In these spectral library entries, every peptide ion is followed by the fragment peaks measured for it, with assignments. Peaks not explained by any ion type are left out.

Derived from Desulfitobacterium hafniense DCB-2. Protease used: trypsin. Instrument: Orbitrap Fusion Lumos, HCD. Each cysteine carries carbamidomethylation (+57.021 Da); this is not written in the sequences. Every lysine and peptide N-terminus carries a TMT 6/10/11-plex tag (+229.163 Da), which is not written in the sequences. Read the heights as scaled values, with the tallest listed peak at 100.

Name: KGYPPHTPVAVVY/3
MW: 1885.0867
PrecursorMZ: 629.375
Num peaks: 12
110.072 10 imm(H)
182.083 14 y1+
230.172 37 whole tag
268.168 21 int. PVA
281.152 10 y2+
404.264 100 b3++
452.791 30 b4++
569.847 49 b6++
611.365 11 b7-H2O++
620.372 38 b7++
779.525 11 a3+
807.520 20 b3+
Estimated probability: 0.99

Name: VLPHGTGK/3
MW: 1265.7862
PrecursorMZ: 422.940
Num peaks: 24
110.072 15 imm(H)
195.090 2 int. HG
207.126 3 int. PH-CO
230.172 21 whole tag
235.121 3 int. PH
287.185 1 y4-H2O++
301.247 10 a1+
329.242 37 b1+
338.725 4 b4++
355.715 1 y5-H2O++
364.720 2 y5++
367.235 2 b5++
376.280 5 y1+
414.332 6 a2+
433.302 15 y2+
442.328 100 b2+
516.340 2 y3-H2O+
534.351 10 y3+
539.381 7 b3+
573.362 6 y4-H2O+
591.373 30 y4+
648.446 1 a4+
676.441 1 b4+
728.433 4 y5+
Estimated probability: 0.99

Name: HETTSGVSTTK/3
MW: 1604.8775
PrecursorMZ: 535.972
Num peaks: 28
161.094 9 int. TS-CO
171.079 11 int. TS-H2O
189.089 8 int. TS
230.173 39 whole tag
248.643 9 b2++
290.162 18 b3-H2O++
299.167 21 b3++
339.239 8 a1+
340.687 20 b4-H2O++
349.692 10 b4++
367.234 38 b1+
376.281 67 y1+
384.203 20 b5-H2O++
412.714 43 b6-H2O++
421.720 14 b6++
477.330 100 y2+
496.279 39 b2+
578.379 53 y3+
597.328 27 b3+
665.412 97 y4+
698.376 16 b4+
767.399 8 b5-H2O+
785.410 15 b5+
814.436 8 a6+
824.421 18 b6-H2O+
842.431 67 b6+
913.506 9 a7+
941.501 8 b7+
Estimated probability: 0.99